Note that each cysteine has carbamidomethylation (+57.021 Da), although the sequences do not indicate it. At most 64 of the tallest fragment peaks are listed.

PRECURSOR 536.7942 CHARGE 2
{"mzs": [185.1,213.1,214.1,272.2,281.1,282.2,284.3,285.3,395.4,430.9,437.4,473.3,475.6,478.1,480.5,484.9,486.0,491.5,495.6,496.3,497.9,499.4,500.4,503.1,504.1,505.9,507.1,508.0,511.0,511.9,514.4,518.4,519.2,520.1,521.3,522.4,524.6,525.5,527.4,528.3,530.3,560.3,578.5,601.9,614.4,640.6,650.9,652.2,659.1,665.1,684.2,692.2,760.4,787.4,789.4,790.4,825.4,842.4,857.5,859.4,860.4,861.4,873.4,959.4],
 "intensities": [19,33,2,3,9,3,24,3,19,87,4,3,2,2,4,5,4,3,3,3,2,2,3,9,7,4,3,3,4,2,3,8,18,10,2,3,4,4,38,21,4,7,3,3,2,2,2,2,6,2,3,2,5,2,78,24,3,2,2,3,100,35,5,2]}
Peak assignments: 789.4 is y(7) | 395.4 is y(7)++ | 860.4 is y(8) +A | 430.9 is y(8)++ | 959.4 is y(9) +V | 213.1 is b(2) +IV | 284.3 is b(3) +A | 825.4 is b(8) | 560.3 is y(5)-H2O | 842.4 is y(8)-H2O | 185.1 is a(2) | 527.4 is p-H2O++ | 790.4 is y(7) isotope | 861.4 is y(8) isotope
Match: IVAPNACVTK
P(correct): 0.99
Mods: only the fixed ones
Elemental formula: C46H81N13O14S
Calculated mass: 1071.5747 Da
Error: -0.8 ppm
Share of listed intensity explained: 69%
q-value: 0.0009
Stretches of unproven order: P4-V8, T9-K10

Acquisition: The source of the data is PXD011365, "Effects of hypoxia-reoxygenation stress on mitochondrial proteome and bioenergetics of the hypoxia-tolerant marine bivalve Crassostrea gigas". The specimen is from Magallana gigas. Experimental condition: material: gill mitochondria; extract: phosphoprotein-enriched mitochondrial proteins. Protein digestion was performed with trypsin. MS2 resolution: low (0.5 m/z tolerance).